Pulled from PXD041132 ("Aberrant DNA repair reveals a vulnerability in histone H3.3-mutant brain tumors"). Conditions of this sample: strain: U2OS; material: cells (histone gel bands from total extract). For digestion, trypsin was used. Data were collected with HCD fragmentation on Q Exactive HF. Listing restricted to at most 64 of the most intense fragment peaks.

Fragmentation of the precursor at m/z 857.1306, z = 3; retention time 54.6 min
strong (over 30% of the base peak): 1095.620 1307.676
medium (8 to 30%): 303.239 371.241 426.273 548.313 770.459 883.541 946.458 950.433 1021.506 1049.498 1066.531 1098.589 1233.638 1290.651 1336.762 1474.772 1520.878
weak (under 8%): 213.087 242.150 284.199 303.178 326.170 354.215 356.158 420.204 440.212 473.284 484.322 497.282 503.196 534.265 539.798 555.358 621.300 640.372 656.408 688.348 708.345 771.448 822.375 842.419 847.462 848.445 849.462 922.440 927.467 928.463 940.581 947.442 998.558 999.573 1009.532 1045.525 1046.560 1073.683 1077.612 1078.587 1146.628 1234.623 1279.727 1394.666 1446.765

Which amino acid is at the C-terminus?
R (arginine).

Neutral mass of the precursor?
With 1.00728 as the proton mass, (m/z − 1.00728) × 3 = 2568.370 Da.

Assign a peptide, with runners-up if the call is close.
VRYDSSNQVK(+56.03)GK(+56.03)PDLNTALPVR (very likely)

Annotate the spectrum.
213.087	int PD
242.150	int K(+56.03)G
284.199	int VK(+56.03)
326.170	int PDL
354.215	y(3)-NH3
371.241	y(3)
426.273	int K(+56.03)GK(+56.03)
440.212	int PDLN
484.322	y(4)
534.265	b(4)
539.798	y(10)-NH3 2+
548.313	y(10) 2+
555.358	y(5)
621.300	b(5)
640.372	y(11) 2+
656.408	y(6)
708.345	b(6)
770.459	y(7)
822.375	b(7)
883.541	y(8)
922.440	a(8)
950.433	b(8)
998.558	y(9)
1021.506	a(9)
1049.498	b(9)
1077.612	y(10)-H2O
1078.587	y(10)-NH3
1095.620	y(10)
1233.638	b(10)
1279.727	y(11)
1290.651	b(11)
1336.762	y(12)
1446.765	a(12)
1474.772	b(12)
1520.878	y(13)

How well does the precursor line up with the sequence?
The deviation from the calculated m/z of 857.1293 is +1.5 ppm.